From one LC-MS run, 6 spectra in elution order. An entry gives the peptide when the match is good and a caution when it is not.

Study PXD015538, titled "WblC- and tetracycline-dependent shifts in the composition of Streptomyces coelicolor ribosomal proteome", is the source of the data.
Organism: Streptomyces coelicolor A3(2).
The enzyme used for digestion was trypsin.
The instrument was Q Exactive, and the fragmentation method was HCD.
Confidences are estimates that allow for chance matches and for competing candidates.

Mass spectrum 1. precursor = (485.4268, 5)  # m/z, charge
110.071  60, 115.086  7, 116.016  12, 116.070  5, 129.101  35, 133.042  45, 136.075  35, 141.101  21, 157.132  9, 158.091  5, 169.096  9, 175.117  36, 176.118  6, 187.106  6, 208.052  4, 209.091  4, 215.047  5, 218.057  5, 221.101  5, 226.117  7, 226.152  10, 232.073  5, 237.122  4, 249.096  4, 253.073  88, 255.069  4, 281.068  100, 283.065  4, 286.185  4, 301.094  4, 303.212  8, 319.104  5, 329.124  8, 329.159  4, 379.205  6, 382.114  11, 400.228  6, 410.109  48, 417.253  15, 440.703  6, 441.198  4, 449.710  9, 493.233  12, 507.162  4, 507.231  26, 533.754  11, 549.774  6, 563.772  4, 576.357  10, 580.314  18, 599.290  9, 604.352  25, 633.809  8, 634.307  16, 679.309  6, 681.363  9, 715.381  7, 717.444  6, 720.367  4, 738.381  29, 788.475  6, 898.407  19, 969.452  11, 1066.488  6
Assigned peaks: 110.071 is immonium H; 116.016 is a(1); 133.042 is immonium C(cam); 136.075 is immonium Y; 141.101 is internal PA-CO; 158.091 is y(1)-NH3; 169.096 is internal PA; 175.117 is y(1); 218.057 is internal C(cam)G; 226.152 is internal PK; 232.073 is internal AC(cam); 253.073 is a(2); 281.068 is b(2); 286.185 is y(2)-NH3; 301.094 is internal C(cam)GT-H2O; 303.212 is y(2); 319.104 is internal C(cam)GT; 329.124 is internal AC(cam)P; 379.205 is internal LQH; 382.114 is a(3); 400.228 is y(3)-NH3; 410.109 is b(3); 417.253 is y(3); 440.703 is y(7)-H2O^2; 441.198 is y(7)-NH3^2; 449.710 is y(7)^2; 507.162 is b(4); 507.231 is b(8)^2; 533.754 is y(9)^2; 563.772 is b(9)^2; 580.314 is y(4); 599.290 is b(10)^2; 604.352 is internal PKLQH; 679.309 is b(11)^2; 681.363 is y(5); 720.367 is y(6)-H2O; 738.381 is y(6); 898.407 is y(7); 969.452 is y(8)
Best match: C(pyrocam)HEPKLQHIAC(cam)PAC(cam)GTYNKR (confidence 0.75)

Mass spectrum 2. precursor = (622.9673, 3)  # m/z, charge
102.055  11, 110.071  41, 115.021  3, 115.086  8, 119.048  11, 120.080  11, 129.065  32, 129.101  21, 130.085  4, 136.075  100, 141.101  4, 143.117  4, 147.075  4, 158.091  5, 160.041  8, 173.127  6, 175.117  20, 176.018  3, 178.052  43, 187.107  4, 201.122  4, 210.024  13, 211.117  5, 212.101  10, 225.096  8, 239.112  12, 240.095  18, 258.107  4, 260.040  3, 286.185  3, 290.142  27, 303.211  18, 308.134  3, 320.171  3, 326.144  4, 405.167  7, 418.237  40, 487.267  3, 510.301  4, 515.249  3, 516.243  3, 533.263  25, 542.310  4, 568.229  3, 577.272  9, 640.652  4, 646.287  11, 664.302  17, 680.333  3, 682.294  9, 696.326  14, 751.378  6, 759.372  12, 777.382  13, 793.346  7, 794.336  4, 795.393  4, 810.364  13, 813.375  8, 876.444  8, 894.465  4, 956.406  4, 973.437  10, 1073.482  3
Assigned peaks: 102.055 is a(1); 110.071 is immonium H; 129.101 is y(1)-H2O; 130.085 is y(1)-NH3; 136.075 is immonium Y; 173.127 is internal VT-CO; 201.122 is internal VT; 211.117 is internal TH-CO; 225.096 is internal HS; 239.112 is internal TH; 240.095 is b(2)-H2O; 258.107 is b(2); 286.185 is y(2)-NH3; 303.211 is y(2); 308.134 is internal THS-H2O; 326.144 is internal THS; 418.237 is y(3); 515.249 is y(4)-H2O; 533.263 is y(4); 577.272 is b(5)-H2O; 664.302 is b(6)-H2O; 696.326 is y(5); 777.382 is b(7)-H2O; 793.346 is y(6)-NH3; 795.393 is b(7); 810.364 is y(6); 876.444 is b(8)-H2O; 894.465 is b(8); 956.406 is y(7)-NH3; 973.437 is y(7)
Best match: EQVTHSLVYNYN(deam)DRK (confidence 0.99)
Intensity explained: 59%
Bonds covered: 8 of 14
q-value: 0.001
Species: Streptomyces coelicolor
Stretches of unproven order: E1-Q2, V3-L7, R14-K15

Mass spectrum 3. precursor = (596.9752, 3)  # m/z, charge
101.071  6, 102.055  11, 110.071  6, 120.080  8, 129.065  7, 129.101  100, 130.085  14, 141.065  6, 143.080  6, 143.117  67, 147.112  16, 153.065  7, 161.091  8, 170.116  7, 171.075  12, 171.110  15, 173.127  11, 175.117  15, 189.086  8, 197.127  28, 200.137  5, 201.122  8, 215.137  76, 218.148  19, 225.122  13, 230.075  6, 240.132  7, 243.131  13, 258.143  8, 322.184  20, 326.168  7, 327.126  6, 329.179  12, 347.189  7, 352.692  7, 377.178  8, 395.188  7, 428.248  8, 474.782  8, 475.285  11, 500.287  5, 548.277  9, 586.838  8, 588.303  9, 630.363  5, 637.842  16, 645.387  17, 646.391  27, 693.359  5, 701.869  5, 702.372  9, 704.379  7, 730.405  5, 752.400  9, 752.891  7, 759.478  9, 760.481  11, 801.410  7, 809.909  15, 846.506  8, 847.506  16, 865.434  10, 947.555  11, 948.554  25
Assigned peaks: 101.071 is immonium Q; 102.055 is immonium E; 120.080 is immonium F; 143.117 is a(2); 171.110 is b(2); 175.117 is y(1); 258.143 is a(3); 322.184 is y(2); 329.179 is internal TQV; 352.692 is y(5)^2; 428.248 is internal TQVV; 548.277 is y(4); 588.303 is y(9)^2; 637.842 is y(10)^2; 693.359 is y(11)-NH3^2; 701.869 is y(11)^2; 702.372 is y(11)^2 isotope; 704.379 is y(5); 752.400 is y(12)^2; 809.909 is y(13)^2
Best match: GIN(deam)TQVVKEDRPEFR (confidence 0.90) or GINTQ(deam)VVKEDRPEFR (confidence 0.10)
The doubt is over which residue is modified.
Intensity explained: 30%
Bonds covered: 9 of 14
Species: Streptomyces coelicolor
Stretches of unproven order: G1-I2, V7-D10, P12-E13

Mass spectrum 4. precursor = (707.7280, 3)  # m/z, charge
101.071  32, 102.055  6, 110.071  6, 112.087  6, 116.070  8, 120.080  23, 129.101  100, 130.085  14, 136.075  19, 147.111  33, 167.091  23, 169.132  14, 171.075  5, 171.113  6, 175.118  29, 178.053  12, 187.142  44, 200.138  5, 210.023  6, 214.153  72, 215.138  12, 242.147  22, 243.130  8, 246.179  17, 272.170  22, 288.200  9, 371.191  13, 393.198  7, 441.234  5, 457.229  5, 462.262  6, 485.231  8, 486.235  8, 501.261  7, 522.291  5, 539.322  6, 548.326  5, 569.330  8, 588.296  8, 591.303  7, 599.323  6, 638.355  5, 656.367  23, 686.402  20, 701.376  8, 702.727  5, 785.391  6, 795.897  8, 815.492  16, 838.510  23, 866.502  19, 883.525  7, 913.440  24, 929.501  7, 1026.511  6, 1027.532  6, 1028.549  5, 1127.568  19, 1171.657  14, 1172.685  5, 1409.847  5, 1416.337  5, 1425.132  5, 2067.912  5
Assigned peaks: 102.055 is immonium E; 110.071 is immonium H; 112.087 is immonium R-NH3; 175.118 is y(1); 393.198 is y(6)^2; 457.229 is y(8)^2; 462.262 is y(4); 539.322 is b(10)-H2O^2; 548.326 is b(10)^2; 569.330 is b(5); 591.303 is y(5); 638.355 is b(6)-H2O; 656.367 is b(6); 785.391 is y(6); 838.510 is a(8); 866.502 is b(8); 913.440 is y(8); 1026.511 is y(9); 1127.568 is y(10)
Best match: RIELGSPIKTLGAH(cam)ETSVR (confidence 0.75)

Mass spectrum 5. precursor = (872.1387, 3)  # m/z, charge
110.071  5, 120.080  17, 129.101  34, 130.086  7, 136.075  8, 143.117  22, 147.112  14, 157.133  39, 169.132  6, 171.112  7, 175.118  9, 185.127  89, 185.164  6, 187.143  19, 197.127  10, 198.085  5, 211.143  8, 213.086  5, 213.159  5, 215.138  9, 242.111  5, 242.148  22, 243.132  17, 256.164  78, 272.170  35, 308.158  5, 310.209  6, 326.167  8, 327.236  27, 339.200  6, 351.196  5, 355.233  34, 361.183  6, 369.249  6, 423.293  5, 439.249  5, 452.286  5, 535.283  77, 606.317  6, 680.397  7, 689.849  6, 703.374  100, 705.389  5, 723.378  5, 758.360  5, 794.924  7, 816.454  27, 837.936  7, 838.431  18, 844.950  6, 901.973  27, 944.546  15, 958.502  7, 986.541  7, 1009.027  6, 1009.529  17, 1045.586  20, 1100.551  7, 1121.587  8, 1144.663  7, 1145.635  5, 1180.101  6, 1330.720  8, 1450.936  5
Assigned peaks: 120.080 is immonium F; 129.101 is y(1)-H2O; 130.086 is y(1)-NH3; 143.117 is internal AV-CO; 147.112 is y(1); 157.133 is a(2); 171.112 is internal AV; 185.127 is b(2); 185.164 is internal VL-CO; 187.143 is internal TL-CO; 197.127 is internal TL-H2O; 211.143 is internal LP; 213.159 is internal VL; 215.138 is internal TL; 242.111 is internal PSG; 242.148 is internal AAV; 243.132 is internal LE; 256.164 is b(3); 327.236 is a(4); 351.196 is y(3); 355.233 is b(4); 535.283 is y(5); 606.317 is y(6); 680.397 is b(7)-H2O; 703.374 is y(7); 816.454 is y(8); 837.936 is y(17)^2; 838.431 is y(17)^2 isotope; 901.973 is y(19)^2; 944.546 is y(9); 958.502 is y(20)^2; 1009.027 is y(21)^2; 1009.529 is y(21)^2 isotope; 1045.586 is y(10); 1121.587 is y(23)-NH3^2; 1144.663 is y(11); 1330.720 is y(13)
Best match: LAAVLETLGASGAEGEVTKLPAPSGFK as its M+1 isotope (confidence 0.99)
Intensity explained: 82%
Bonds covered: 17 of 26
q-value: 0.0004
Species: Streptomyces coelicolor
Stretches of unproven order: L1-A2, L5-E6, G9-A10, S11-E14, G15-E16, P23-S24, G25-F26

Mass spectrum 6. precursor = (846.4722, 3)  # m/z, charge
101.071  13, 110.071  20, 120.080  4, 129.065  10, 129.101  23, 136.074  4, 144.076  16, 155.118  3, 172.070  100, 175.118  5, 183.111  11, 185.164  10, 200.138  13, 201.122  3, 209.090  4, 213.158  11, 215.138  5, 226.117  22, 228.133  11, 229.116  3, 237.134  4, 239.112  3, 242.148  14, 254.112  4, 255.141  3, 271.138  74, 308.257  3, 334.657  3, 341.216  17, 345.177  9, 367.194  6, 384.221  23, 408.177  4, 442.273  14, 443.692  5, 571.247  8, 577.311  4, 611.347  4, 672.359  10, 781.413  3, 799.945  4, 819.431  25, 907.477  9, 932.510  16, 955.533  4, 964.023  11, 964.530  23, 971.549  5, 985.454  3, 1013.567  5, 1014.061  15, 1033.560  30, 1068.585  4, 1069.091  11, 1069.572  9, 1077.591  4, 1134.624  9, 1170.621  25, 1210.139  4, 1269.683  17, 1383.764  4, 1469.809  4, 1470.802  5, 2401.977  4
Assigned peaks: 101.071 is immonium Q; 110.071 is immonium H; 120.080 is immonium F; 144.076 is a(1); 172.070 is b(1); 175.118 is y(1); 183.111 is internal SI-H2O; 185.164 is internal VL-CO; 200.138 is internal QV-CO; 201.122 is internal SI; 213.158 is internal VL; 215.138 is internal IT; 228.133 is internal QV; 237.134 is internal VH; 239.112 is internal HT; 242.148 is internal LQ; 254.112 is b(2)-NH3; 255.141 is y(2)-NH3; 271.138 is b(2); 341.216 is internal VLQ; 345.177 is internal TDK; 367.194 is b(3)-NH3; 384.221 is b(3); 442.273 is y(4); 611.347 is b(5); 672.359 is y(6); 819.431 is y(7); 907.477 is y(16)^2; 932.510 is y(8); 964.023 is y(17)^2; 964.530 is y(17)^2 isotope; 1013.567 is y(18)^2; 1033.560 is y(9); 1068.585 is b(9); 1069.091 is y(19)-NH3^2; 1077.591 is y(19)^2; 1170.621 is y(10); 1269.683 is y(11); 1469.809 is y(13); 1470.802 is y(13) isotope
Best match: (carb)-QVLQVITDKSIVHTLFTEIGPR (confidence 0.90)
Intensity explained: 79%
Bonds covered: 15 of 21
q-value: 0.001
Species: Streptomyces coelicolor
Stretches of unproven order: T7-K9, S10-I11, T17-E18, I19-P21